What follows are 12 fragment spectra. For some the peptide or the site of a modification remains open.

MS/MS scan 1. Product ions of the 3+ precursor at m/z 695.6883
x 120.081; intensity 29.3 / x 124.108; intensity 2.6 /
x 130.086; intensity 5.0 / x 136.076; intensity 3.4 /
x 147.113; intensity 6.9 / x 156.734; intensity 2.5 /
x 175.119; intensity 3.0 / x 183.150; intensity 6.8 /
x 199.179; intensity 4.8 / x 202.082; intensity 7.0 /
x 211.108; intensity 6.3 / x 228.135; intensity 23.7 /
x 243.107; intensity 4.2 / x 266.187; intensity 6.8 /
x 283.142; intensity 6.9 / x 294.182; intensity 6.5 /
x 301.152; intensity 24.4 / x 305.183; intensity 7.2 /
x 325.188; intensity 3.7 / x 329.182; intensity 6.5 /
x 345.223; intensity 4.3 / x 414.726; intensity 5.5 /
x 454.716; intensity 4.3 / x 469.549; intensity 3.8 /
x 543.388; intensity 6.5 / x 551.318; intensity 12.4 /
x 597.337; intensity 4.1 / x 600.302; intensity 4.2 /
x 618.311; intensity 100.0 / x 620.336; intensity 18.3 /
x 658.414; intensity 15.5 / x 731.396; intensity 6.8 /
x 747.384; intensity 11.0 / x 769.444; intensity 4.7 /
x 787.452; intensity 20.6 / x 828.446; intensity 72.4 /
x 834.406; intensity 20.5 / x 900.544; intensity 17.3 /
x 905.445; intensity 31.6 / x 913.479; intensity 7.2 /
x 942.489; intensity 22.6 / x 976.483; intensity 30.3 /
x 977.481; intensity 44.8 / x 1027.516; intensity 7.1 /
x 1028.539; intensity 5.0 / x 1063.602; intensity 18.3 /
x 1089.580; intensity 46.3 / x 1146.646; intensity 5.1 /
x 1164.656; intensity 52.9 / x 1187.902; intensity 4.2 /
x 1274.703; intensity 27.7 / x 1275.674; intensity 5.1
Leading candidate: ETPPVSGISFQNPLPTDGTK [fairly high, 90%]
PTMs: none | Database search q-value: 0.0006 | Organism: Trichoplusia ni
Fragment ions:
y_1 147.113
y_3 305.183
y_6 618.311
y_7 731.396
y_8 828.446
y_8++ 414.726
y_9 942.489
y_1-NH3 130.086
y_6-H2O 600.302
int. PPV 294.182
int. NPL 325.188
int. PPVSGI 551.318
imm. F 120.081

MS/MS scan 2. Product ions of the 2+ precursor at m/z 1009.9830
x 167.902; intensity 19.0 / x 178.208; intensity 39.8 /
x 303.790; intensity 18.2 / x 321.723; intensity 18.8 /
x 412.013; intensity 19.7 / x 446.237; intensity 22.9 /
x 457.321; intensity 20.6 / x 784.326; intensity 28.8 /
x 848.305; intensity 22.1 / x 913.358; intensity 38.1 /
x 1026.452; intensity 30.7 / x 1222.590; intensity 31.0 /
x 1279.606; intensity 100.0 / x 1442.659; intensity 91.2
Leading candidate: IATQYYGPVIENFTC[Carbamidomethyl]DK [fairly high, 90%]
PTMs: carbamidomethylation on C15 | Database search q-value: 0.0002
Fragment ions:
y_6 784.326
y_7 913.358
y_8 1026.452
y_10 1222.590
y_11 1279.606
y_12 1442.659

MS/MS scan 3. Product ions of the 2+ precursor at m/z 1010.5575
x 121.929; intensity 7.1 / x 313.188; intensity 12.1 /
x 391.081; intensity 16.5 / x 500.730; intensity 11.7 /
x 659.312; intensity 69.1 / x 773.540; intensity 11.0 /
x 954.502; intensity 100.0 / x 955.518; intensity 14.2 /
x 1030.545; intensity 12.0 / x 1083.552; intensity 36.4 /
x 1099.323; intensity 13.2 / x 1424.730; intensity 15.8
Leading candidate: VVNVLADLLEPVVPQSGDR [fairly high, 90%]
PTMs: none | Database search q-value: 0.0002
Fragment ions:
y_6 659.312
y_9 954.502
y_10 1083.552
y_13 1424.730
b_3 313.188

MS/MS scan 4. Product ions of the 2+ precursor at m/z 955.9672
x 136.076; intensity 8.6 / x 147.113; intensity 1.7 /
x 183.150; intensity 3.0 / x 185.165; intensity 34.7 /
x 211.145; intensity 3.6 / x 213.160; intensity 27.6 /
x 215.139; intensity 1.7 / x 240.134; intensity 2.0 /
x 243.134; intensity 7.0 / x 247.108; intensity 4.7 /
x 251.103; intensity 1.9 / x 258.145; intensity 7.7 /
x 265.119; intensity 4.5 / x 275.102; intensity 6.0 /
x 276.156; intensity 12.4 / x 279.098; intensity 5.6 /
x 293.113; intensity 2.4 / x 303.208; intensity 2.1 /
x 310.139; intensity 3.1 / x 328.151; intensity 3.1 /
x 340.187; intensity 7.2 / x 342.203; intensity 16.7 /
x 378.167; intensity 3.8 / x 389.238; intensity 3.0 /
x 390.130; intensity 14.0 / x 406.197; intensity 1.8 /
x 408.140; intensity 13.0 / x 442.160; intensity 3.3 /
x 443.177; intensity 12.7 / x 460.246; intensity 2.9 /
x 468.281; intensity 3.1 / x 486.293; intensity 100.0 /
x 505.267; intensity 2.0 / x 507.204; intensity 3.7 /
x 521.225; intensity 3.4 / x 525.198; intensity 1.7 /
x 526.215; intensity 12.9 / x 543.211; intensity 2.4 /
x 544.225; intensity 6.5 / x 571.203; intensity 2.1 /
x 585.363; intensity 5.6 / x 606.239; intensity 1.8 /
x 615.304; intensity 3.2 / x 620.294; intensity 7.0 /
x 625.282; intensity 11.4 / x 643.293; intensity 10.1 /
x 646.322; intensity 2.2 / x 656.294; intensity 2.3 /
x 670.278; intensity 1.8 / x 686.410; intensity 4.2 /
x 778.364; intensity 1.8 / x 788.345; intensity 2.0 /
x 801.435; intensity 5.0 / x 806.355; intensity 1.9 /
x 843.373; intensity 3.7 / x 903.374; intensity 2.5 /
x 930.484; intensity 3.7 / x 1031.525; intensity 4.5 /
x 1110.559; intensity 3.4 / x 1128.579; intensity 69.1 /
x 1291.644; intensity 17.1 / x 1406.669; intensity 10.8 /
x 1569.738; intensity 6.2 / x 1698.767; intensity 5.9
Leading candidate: VIEYDYPTEDTVPIEK [high, 99%]
PTMs: none | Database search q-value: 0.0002 | Organism: Trichoplusia ni
Fragment ions:
y_1 147.113
y_2 276.156
y_3 389.238
y_4 486.293
y_5 585.363
y_6 686.410
y_7 801.435
y_8 930.484
y_9 1031.525
y_10 1128.579
y_11 1291.644
y_11++ 646.322
y_12 1406.669
y_13 1569.738
y_14 1698.767
b_2 213.160
b_3 342.203
b_4 505.267
b_5 620.294
y_2-H2O 258.145
y_4-H2O 468.281
y_10-H2O 1110.559
a_2 185.165
int. PI-CO 183.150
int. PI 211.145
int. IE-CO 215.139
int. IE 243.134
int. YD-CO 251.103
int. EY-CO 265.119
int. EY-H2O 275.102
int. YD 279.098
int. EY 293.113
int. PTE-H2O 310.139
int. PTE 328.151
int. PIE 340.187
int. EYD-H2O 390.130
int. IEY 406.197
int. EYD 408.140
int. YDY 442.160
int. PTED 443.177
int. IEYD 521.225
int. PTEDT 544.225
int. EYDY 571.203
int. PTEDTV 643.293
imm. Y 136.076

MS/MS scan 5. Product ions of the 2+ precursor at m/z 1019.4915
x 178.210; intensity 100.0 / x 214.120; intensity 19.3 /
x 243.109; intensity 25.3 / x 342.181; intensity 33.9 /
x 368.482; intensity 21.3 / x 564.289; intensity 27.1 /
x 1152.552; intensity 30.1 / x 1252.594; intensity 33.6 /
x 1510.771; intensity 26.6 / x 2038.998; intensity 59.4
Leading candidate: VNQWTSAVVESC[Carbamidomethyl]LGQMTK [low, 60%]; something unlisted [low, 40%]
Fragment ions:
y_5 564.289
y_10 1152.552
b_2 214.120
b_3 342.181

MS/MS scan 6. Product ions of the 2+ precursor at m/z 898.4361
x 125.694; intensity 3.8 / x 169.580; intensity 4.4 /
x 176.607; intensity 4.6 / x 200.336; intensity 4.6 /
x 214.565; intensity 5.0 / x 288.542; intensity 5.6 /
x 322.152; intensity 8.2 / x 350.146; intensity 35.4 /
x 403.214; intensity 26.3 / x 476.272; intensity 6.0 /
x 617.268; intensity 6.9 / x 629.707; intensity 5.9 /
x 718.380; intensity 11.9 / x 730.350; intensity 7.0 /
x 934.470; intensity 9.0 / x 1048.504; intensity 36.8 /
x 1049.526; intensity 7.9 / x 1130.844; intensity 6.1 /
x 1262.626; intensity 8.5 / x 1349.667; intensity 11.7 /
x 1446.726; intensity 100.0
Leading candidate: [Gln->pyro-Glu]-QTHPSTINTDTTIPMR [fairly high, 90%]
PTMs: cyclisation to pyroglutamate on the N-terminus | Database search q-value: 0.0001 | Organism: Trichoplusia ni
Fragment ions:
y_3 403.214
y_6 718.380
y_8 934.470
y_9 1048.504
y_11 1262.626
y_12 1349.667
y_13 1446.726
b_3 350.146
b_6-H2O 617.268
b_7-H2O 730.350
a_3 322.152

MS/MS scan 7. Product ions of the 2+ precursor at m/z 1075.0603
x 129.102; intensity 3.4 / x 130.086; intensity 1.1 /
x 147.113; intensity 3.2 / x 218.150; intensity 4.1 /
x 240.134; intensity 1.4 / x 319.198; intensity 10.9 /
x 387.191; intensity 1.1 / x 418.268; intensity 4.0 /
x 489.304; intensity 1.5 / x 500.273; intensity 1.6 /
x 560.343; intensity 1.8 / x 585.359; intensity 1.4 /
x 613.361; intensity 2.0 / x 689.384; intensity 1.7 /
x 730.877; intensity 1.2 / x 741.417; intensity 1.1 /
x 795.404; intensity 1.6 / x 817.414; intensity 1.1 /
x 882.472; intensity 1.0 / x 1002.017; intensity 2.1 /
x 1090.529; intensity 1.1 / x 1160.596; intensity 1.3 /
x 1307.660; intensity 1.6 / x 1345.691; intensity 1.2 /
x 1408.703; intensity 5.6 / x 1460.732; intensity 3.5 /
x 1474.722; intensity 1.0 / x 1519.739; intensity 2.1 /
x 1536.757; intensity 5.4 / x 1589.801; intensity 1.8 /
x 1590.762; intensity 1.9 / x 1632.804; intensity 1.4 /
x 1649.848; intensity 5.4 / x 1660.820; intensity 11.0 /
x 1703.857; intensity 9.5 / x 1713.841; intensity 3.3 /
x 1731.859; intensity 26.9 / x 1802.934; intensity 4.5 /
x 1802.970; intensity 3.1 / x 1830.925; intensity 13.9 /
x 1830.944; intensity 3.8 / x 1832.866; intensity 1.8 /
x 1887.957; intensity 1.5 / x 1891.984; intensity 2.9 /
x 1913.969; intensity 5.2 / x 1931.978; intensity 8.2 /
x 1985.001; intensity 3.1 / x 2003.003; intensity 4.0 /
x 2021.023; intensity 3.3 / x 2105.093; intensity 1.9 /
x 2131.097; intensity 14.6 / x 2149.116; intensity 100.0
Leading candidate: KEELLQTFAREDEAAVTAK [high, 99%]
PTMs: none | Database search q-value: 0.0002
Fragment ions:
y_1 147.113
y_2 218.150
y_3 319.198
y_4 418.268
y_5 489.304
y_6 560.343
y_7 689.384
y_11 1160.596
y_12 1307.660
y_13 1408.703
y_14 1536.757
y_15 1649.848
y_17 1891.984
y_18 2021.023
b_3 387.191
b_4 500.273
b_5 613.361
b_6 741.417
b_12 1460.732
b_12++ 730.877
b_13 1589.801
b_13++ 795.404
b_14 1660.820
b_15 1731.859
b_16 1830.925
b_17 1931.978
b_18 2003.003
b_18++ 1002.017
y_1-H2O 129.102
y_1-NH3 130.086
y_14-NH3 1519.739
b_2-H2O 240.134
b_15-H2O 1713.841
b_17-H2O 1913.969
b_18-H2O 1985.001
a_5 585.359
a_15 1703.857
a_16 1802.934
precursor 2149.116

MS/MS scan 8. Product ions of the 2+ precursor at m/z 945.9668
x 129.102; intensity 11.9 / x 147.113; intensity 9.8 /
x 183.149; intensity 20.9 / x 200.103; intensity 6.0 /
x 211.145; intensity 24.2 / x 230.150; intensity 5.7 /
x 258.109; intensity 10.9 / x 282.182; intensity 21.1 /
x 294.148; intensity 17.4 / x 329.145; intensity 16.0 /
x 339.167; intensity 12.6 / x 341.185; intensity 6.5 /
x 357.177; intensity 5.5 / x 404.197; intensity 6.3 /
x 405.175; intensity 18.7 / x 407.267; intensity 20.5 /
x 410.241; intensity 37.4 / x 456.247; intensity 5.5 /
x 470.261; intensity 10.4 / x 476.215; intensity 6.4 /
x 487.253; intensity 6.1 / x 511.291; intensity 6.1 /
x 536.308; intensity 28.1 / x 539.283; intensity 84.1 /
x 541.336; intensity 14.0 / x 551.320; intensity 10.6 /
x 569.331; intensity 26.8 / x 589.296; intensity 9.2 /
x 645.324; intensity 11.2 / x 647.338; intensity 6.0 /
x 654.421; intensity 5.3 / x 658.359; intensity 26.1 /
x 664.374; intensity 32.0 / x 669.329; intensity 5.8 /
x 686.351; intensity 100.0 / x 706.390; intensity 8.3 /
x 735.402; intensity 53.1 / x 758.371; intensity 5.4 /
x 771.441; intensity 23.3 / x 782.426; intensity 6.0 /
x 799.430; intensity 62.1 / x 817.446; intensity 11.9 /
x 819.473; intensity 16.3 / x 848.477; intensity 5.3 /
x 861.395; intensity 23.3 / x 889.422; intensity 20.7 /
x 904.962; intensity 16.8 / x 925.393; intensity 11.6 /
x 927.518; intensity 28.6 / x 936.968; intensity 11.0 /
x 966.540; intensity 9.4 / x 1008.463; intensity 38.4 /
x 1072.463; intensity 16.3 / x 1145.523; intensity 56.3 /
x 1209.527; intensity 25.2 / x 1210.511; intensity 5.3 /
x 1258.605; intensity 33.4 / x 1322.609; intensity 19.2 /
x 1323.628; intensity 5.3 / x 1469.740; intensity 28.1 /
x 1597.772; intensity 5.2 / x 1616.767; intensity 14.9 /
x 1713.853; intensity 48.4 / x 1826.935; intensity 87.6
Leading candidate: LPTGTVLHFSEGTEQM[Oxidation]K [high, 99%]
PTMs: oxidation on M16 | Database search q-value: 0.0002 | Organism: Trichoplusia ni
Fragment ions:
y_1 147.113
y_2 294.148
y_8 925.393
y_9 1072.463
y_10 1209.527
y_11 1322.609
y_16++ 889.422
b_2 211.145
b_5 470.261
b_6 569.331
b_8 819.473
b_8++ 410.241
b_9 966.540
b_14 1469.740
b_15 1597.772
y_1-H2O 129.102
y_2-CH4SO 230.150
y_3-H2O 404.197
y_4-CH4SO 487.253
y_6-CH4SO 645.324
y_8-CH4SO 861.395
y_9-CH4SO 1008.463
y_10-CH4SO 1145.523
y_11-CH4SO 1258.605
y_16-CH4SO 1713.853
b_6-H2O 551.320
a_2 183.149
a_6 541.336
precursor-H2O++ 936.968
int. PTGT 357.177
int. PTGTV 456.247

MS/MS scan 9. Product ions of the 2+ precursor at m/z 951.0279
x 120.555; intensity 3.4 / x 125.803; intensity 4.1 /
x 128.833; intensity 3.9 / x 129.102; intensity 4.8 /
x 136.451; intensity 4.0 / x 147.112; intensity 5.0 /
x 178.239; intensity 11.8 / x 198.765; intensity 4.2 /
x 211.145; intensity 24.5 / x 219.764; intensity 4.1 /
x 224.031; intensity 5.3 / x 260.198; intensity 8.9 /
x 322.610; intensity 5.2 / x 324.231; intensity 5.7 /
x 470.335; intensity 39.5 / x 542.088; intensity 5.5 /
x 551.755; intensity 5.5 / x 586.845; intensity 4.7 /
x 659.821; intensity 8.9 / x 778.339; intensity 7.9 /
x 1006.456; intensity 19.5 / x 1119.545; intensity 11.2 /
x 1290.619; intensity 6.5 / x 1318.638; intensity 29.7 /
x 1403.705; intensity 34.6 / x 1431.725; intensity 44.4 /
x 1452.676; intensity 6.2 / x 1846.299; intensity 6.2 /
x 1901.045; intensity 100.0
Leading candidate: YRNTQDVELQALPLLK [fairly high, 90%]
PTMs: none | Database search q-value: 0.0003
Fragment ions:
y_1 147.112
y_2 260.198
y_4 470.335
b_6 778.339
b_8 1006.456
b_9 1119.545
b_11 1318.638
b_11++ 659.821
b_12 1431.725
y_1-H2O 129.102
b_9-NH3++ 551.755
precursor 1901.045
int. LP 211.145

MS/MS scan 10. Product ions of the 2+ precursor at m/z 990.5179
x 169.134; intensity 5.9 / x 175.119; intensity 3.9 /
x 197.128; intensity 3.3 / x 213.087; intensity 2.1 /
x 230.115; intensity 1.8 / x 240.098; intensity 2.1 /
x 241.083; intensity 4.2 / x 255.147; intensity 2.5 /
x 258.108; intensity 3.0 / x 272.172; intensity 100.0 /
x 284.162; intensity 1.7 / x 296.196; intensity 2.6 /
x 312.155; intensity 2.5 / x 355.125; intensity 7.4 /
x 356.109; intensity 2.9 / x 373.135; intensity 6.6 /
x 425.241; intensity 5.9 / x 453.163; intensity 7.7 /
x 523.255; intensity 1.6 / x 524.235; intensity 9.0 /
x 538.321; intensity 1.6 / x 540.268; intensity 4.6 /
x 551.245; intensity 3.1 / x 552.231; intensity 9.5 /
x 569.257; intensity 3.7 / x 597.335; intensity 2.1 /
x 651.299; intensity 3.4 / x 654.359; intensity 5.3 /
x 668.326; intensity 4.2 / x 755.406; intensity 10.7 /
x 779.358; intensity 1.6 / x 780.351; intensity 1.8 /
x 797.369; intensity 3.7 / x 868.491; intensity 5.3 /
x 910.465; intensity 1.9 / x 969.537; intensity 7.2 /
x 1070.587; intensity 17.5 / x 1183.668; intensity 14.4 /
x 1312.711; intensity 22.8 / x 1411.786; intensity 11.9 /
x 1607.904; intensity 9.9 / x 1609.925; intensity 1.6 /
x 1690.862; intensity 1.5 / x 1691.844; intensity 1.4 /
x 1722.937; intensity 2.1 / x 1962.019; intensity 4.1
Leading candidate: QEDPVVEITTITGPIDPR [high, 99%]
PTMs: none | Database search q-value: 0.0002 | Organism: Trichoplusia ni
Fragment ions:
y_1 175.119
y_2 272.172
y_5 597.335
y_6 654.359
y_7 755.406
y_8 868.491
y_9 969.537
y_10 1070.587
y_11 1183.668
y_12 1312.711
y_13 1411.786
y_15 1607.904
y_16 1722.937
b_2 258.108
b_3 373.135
b_5 569.257
b_6 668.326
b_7 797.369
y_2-NH3 255.147
b_2-H2O 240.098
b_2-NH3 241.083
b_3-H2O 355.125
b_3-NH3 356.109
b_4-NH3 453.163
b_5-H2O 551.245
b_5-NH3 552.231
b_6-NH3 651.299
b_7-H2O 779.358
b_16-H2O 1690.862
b_16-NH3 1691.844
a_2 230.115
int. PV-CO 169.134
int. PV 197.128
int. DP 213.087
int. PVV 296.196
int. DPV 312.155
int. PVVE 425.241
int. PVVEI 538.321

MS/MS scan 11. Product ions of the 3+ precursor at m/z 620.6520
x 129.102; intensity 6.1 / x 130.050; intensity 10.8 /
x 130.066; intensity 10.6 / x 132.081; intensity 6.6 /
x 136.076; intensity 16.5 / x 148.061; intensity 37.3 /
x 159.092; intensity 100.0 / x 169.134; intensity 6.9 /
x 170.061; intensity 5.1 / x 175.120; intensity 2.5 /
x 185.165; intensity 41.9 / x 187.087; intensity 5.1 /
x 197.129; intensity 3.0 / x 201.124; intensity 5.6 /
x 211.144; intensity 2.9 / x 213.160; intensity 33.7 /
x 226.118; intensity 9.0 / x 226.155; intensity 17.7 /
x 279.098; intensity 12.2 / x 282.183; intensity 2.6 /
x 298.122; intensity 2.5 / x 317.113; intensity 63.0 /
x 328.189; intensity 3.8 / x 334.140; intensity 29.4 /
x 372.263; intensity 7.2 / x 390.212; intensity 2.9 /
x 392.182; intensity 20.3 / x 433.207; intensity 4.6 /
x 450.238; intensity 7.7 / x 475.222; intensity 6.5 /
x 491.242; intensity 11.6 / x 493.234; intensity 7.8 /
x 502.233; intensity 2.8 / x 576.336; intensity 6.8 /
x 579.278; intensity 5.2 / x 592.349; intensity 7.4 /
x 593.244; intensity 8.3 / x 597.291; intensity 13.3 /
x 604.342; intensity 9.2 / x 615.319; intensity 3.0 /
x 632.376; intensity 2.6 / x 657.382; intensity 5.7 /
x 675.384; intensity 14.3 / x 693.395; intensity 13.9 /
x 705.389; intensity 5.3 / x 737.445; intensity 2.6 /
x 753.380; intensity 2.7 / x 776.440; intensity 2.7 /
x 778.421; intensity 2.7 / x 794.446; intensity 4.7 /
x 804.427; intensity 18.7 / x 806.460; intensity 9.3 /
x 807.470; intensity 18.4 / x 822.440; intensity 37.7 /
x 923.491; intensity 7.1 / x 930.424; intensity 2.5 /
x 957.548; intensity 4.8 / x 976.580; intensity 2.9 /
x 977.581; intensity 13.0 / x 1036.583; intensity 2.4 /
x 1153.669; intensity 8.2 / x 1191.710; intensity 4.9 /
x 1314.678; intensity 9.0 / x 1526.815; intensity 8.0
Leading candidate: VLYDLTPKPPATTEWE [fairly high, 90%]
PTMs: none | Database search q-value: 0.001
Fragment ions:
y_1 148.061
y_2 334.140
y_8 930.424
b_2 213.160
b_5 604.342
b_6 705.389
b_14 1526.815
y_1-H2O 130.050
a_2 185.165
int. PK 226.155
int. YD 279.098
int. LYD 392.182
int. YDLT 493.234
int. PKPPAT 592.349
int. PPATTE 597.291
imm. Y 136.076
imm. W 159.092

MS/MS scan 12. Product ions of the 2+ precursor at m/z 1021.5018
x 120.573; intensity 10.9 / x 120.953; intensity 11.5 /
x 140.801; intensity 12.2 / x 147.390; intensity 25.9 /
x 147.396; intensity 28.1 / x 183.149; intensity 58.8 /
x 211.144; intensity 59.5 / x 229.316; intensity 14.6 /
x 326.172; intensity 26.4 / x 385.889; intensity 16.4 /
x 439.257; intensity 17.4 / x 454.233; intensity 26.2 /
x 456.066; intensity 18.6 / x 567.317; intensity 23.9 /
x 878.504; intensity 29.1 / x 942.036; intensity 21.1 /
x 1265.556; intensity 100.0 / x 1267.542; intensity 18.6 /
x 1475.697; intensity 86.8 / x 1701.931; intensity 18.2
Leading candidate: IPIDQPLPMMSLDEWEK [fairly high, 90%]
PTMs: none | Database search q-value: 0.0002 | Organism: Trichoplusia ni
Fragment ions:
y_10 1265.556
y_12 1475.697
b_2 211.144
b_4 439.257
b_5 567.317
a_2 183.149
int. PID 326.172
int. PIDQ 454.233

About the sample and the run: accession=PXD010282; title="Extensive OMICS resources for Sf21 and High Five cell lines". The study covers Spodoptera frugiperda and Trichoplusia ni. Digestion protease: trypsin. Multiply charged fragments may be listed at their singly charged m/z, since the data were charge-deconvoluted.